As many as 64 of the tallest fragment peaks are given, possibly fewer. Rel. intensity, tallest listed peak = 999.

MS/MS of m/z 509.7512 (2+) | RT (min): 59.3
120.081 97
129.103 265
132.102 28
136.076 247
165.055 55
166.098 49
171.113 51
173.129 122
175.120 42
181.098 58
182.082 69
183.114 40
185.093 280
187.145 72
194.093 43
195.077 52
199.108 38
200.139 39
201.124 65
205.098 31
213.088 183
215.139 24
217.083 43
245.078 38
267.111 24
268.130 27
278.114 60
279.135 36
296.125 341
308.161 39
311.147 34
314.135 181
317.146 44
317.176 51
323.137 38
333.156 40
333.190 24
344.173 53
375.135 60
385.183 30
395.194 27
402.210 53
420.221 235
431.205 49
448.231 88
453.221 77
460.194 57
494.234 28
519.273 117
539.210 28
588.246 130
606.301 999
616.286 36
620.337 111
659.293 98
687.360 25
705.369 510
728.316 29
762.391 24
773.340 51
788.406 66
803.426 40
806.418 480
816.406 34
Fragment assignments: {"y5": 606.301, "y6": 705.369, "y7": 806.418, "b3-H2O": 296.125, "a2": 185.093, "b2": 213.088, "b3": 314.135, "internal-TV-CO": 173.129, "y4": 519.273, "y3": 448.231, "y7-H2O": 788.406, "internal-TV": 201.124, "internal-PT-H2O": 181.098, "internal-SASR": 402.210, "y2-NH3": 344.173, "b2-H2O": 195.077, "internal-PT-CO": 171.113, "y3-NH3": 431.205, "internal-TV-H2O": 183.114, "internal-PT": 199.108, "y1": 205.098, "b4-H2O": 395.194, "y6-H2O": 687.360}
Candidate: DPTVSASRW
P(correct): 99%
Calculated mass: 1017.4880 Da | Cleavages seen: 6 of 8 | Protein match: Proteasome assembly chaperone 2 (PSMG2, Q969U7) | Position in protein: 237-245 | Measured neutral mass: 1017.488 Da

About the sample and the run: Sample species: Homo sapiens. Recorded for this sample: material: lung tumor tissue; clinical group: non-small cell lung carcinoma; extract: MHC class I immunoprecipitation (W6/32), eluted peptides. The peptides were analyzed without enzymatic digestion. Acquisition instrument: orbitrap.